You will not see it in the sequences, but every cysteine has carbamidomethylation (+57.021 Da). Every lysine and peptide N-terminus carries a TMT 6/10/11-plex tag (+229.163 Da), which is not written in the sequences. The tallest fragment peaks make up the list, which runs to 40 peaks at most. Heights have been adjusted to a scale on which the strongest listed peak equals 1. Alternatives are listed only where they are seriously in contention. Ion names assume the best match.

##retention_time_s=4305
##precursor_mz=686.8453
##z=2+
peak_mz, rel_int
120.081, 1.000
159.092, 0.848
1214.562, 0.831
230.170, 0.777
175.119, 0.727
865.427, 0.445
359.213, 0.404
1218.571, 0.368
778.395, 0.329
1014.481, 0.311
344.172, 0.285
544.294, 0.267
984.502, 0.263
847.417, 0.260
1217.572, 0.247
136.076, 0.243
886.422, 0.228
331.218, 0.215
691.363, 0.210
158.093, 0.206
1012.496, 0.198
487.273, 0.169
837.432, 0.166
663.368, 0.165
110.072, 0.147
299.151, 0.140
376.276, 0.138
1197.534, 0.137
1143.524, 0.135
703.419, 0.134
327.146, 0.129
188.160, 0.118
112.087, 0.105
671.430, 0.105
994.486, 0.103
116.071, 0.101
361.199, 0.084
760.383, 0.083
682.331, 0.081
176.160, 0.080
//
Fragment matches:
* 175.119 = y1+
* 361.199 = y2+
* 682.331 = y5+
* 886.422 = y7+
* 1014.481 = y8+
* 359.213 = b1+
* 487.273 = b2+
* 544.294 = b3+
* 691.363 = b4+
* 778.395 = b5+
* 865.427 = b6+
* 1012.496 = b7+
* 158.093 = y1-NH3+
* 344.172 = y2-NH3+
* 760.383 = b5-H2O+
* 847.417 = b6-H2O+
* 994.486 = b7-H2O+
* 331.218 = a1+
* 663.368 = a4+
* 837.432 = a6+
* 984.502 = a7+
* 112.087 = R-NH3 immonium
* 120.081 = F immonium
* 159.092 = W immonium
* 230.170 = whole tag
First choice: EQGFSSFWR
Est. probability: 99%
Elemental formula: C61[13C]4H90N15[15N]O17 | Calculated monoisotopic mass: 1371.6774 Da | Error: -1.0 ppm | Bonds covered: 8 of 8 | Residues the ladder does not order: none

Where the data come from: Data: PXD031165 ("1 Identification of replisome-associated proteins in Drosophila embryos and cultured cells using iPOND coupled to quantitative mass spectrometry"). Organism(s): Drosophila melanogaster. The sample: extract: iPOND streptavidin pull-down of EdU-labelled nascent chromatin; multiplexed conditions: EdU pulse and thymidine chase replicates. The protein sample was treated with trypsin for digestion. Note that fragmentation was by HCD.